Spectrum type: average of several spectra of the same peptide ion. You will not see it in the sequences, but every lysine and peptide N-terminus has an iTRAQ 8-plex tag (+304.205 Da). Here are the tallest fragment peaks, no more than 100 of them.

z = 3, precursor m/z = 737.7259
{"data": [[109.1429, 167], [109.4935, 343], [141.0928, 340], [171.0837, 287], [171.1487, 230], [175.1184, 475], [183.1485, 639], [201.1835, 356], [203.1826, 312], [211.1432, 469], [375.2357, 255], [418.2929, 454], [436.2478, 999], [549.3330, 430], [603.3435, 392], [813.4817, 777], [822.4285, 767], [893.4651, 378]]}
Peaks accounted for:
| m/z | ion |
|---|---|
| 175.1184 | y1 |
| 375.2357 | y3 |
| 603.3435 | y5 |
| 813.4817 | y7 |
| 436.2478 | b1 |
| 549.3330 | b2 |
| 822.4285 | b5 |
| 893.4651 | b6 |
| 183.1485 | internal PI-CO |
| 211.1432 | internal PI |
Leading candidate: MIGTDAFQETPIVEVTR
P(correct): 99%
Also possible: none
Formula: C90[13C]7H159N24[15N]O31S | From protein: Acetolactate synthase, chloroplastic (ALS, P17597) | Location: 200-216 | Taxon: Arabidopsis thaliana | Order taken from the database: G3-D5, F7-T10, P11-I12, V13-E14, V15-T16

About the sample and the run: The analysed material came from Arabidopsis thaliana. The spectra were recorded with HCD fragmentation.